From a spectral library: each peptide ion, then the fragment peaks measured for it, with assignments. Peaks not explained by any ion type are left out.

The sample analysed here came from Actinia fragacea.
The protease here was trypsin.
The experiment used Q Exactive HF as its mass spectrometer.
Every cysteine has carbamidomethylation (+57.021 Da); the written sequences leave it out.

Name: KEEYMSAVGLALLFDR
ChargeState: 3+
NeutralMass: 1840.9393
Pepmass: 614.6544
mz_array: [104.053, 120.081, 136.075, 143.117, 157.133, 171.112, 175.118, 185.128, 199.180, 227.175, 261.159, 273.118, 290.145, 332.196, 355.233, 375.658, 411.176, 420.185, 437.212, 498.227, 550.250, 550.296, 663.379, 681.287, 734.415, 750.310, 768.320, 821.349, 839.357, 847.499, 904.521, 938.424, 995.445, 1003.592, 1108.531, 1179.566]
intensity_array: [16, 17, 52, 23, 19, 19, 58, 13, 24, 12, 7, 8, 12, 8, 8, 8, 12, 13, 81, 12, 8, 100, 92, 10, 99, 14, 11, 9, 54, 14, 68, 13, 68, 8, 13, 18]
annotation: ["immonium M", "immonium F", "immonium Y", "int(AV-CO)", "int(LA-CO)", "int(AV)", "y(1)", "int(LA)", "int(LL-CO)", "int(LL)", "int(LF)", "y(2)-NH3", "y(2)", "y(5)++", "int(GLAL)", "b(6)-H2O++", "b(7)-H2O++", "b(7)++", "y(3)", "b(9)++", "b(4)", "y(4)", "y(5)", "b(5)", "y(6)", "b(6)-H2O", "b(6)", "b(7)-H2O", "b(7)", "y(7)", "y(8)", "b(8)", "b(9)", "y(9)", "b(10)", "b(11)"]
Confidence in the match: 99%

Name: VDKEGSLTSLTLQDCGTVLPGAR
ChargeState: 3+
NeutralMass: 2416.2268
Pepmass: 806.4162
mz_array: [101.071, 175.118, 303.176, 400.229, 513.313, 557.290, 578.278, 612.380, 713.426, 770.448, 830.415, 930.479, 1030.534, 1045.507, 1113.568, 1131.574, 1156.532, 1173.566, 1244.663, 1286.647]
intensity_array: [11, 25, 9, 100, 36, 14, 10, 24, 13, 41, 10, 30, 12, 64, 9, 11, 12, 31, 8, 11]
annotation: ["immonium Q", "y(1)", "y(3)", "y(4)", "y(5)", "b(11)-H2O++", "y(11)-H2O++", "y(6)", "y(7)", "y(8)", "b(8)", "y(9)", "b(10)", "y(10)", "b(11)-H2O", "b(11)", "y(11)-NH3", "y(11)", "b(12)", "y(12)"]
Confidence in the match: 99%

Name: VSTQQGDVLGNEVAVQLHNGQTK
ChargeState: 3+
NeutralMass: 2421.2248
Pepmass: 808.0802
mz_array: [101.071, 129.102, 147.112, 159.112, 187.107, 212.102, 228.133, 230.113, 248.159, 257.123, 270.144, 272.123, 299.171, 301.113, 400.182, 412.253, 433.238, 547.281, 548.295, 684.339, 719.371, 739.368, 747.884, 797.427, 804.425, 853.961, 908.460, 911.473, 925.483, 931.465, 939.984, 995.005, 995.501, 1004.010, 1024.552, 1059.529, 1078.562, 1095.587, 1194.655, 1323.703, 1494.757, 1607.834]
intensity_array: [31, 16, 13, 12, 24, 19, 14, 55, 19, 11, 25, 18, 17, 28, 13, 11, 26, 33, 17, 59, 12, 10, 56, 37, 49, 24, 21, 14, 58, 10, 64, 14, 44, 22, 45, 14, 10, 100, 35, 16, 34, 13]
annotation: ["immonium Q", "y(1)-H2O", "y(1)", "a(2)", "b(2)", "int(TQ-H2O)", "int(VQ)", "int(TQ)", "y(2)", "int(QQ)", "b(3)-H2O", "int(GDV)", "int(AVQ)", "int(QGD)", "int(QGDV)", "int(AVQL)", "y(4)", "y(5)", "y(10)++", "y(6)", "y(13)++", "y(14)-NH3++", "y(14)++", "y(7)", "y(15)++", "y(16)++", "y(8)-NH3", "y(17)++", "y(8)", "y(18)-NH3++", "y(18)++", "y(19)-H2O++", "b(19)++", "y(19)++", "y(9)", "y(20)-NH3++", "y(10)-NH3", "y(10)", "y(11)", "y(12)", "y(14)", "y(15)"]
Confidence in the match: 99%

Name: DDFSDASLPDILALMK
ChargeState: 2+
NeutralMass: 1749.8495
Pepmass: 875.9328
mz_array: [120.081, 129.102, 147.112, 203.066, 207.112, 213.086, 231.060, 235.107, 263.102, 274.102, 278.152, 298.175, 298.212, 326.170, 350.133, 360.117, 378.128, 391.236, 421.170, 439.254, 447.150, 462.272, 465.160, 510.290, 562.175, 575.356, 580.186, 623.374, 633.213, 651.223, 688.439, 720.243, 738.256, 803.464, 900.518, 1013.603, 1100.635, 1171.671, 1286.698, 1373.730]
intensity_array: [89, 3, 6, 8, 3, 5, 21, 10, 4, 7, 10, 3, 4, 12, 15, 4, 17, 11, 4, 9, 9, 18, 10, 19, 8, 11, 6, 22, 4, 6, 10, 7, 4, 3, 100, 23, 37, 18, 17, 16]
annotation: ["immonium F", "y(1)-H2O", "y(1)", "a(2)", "int(FS-CO)", "int(PD)", "b(2)", "int(FS)", "int(DF)", "int(SDA)", "y(2)", "int(SLP)", "int(ILA)", "int(LPD)", "a(3)", "b(3)-H2O", "b(3)", "y(3)", "int(FSDA)", "int(LPDI)", "b(4)-H2O", "y(4)", "b(4)", "int(PDILA)", "b(5)-H2O", "y(5)", "b(5)", "int(PDILAL)", "b(6)-H2O", "b(6)", "y(6)", "b(7)-H2O", "b(7)", "y(7)", "y(8)", "y(9)", "y(10)", "y(11)", "y(12)", "y(13)"]
Confidence in the match: 99%

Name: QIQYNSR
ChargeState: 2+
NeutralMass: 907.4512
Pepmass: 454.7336
mz_array: [101.071, 136.075, 158.092, 175.118, 214.154, 224.139, 225.123, 242.149, 262.150, 325.155, 352.198, 353.180, 359.166, 376.193, 445.726, 539.256, 649.302, 650.288, 667.314, 780.392]
intensity_array: [28, 53, 7, 20, 37, 18, 11, 8, 11, 14, 6, 19, 9, 26, 60, 73, 14, 31, 100, 10]
annotation: ["a(1)", "immonium Y", "y(1)-NH3", "y(1)", "a(2)", "b(2)-H2O", "b(2)-NH3", "b(2)", "y(2)", "y(5)-H2O++", "b(3)-H2O", "b(3)-NH3", "y(3)-NH3", "y(3)", "precursor-H2O++", "y(4)", "y(5)-H2O", "y(5)-NH3", "y(5)", "y(6)"]
Confidence in the match: 99%

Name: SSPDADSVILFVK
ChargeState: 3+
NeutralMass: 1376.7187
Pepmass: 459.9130
mz_array: [120.081, 129.102, 130.086, 147.076, 147.112, 175.071, 197.128, 246.180, 284.123, 374.242, 393.247, 399.149, 440.177, 486.182, 506.333, 573.215, 585.248, 619.415, 991.570]
intensity_array: [100, 73, 25, 33, 68, 27, 14, 42, 18, 24, 36, 57, 9, 18, 41, 8, 10, 67, 8]
annotation: ["immonium F", "y(1)-H2O", "y(1)-NH3", "a(2)", "y(1)", "b(2)", "y(3)++", "y(2)", "int(PDA)", "int(ILF)", "y(3)", "int(PDAD)", "b(5)-H2O", "int(PDADS)", "y(4)", "b(6)", "int(PDADSV)", "y(5)", "y(9)"]
Confidence in the match: 99%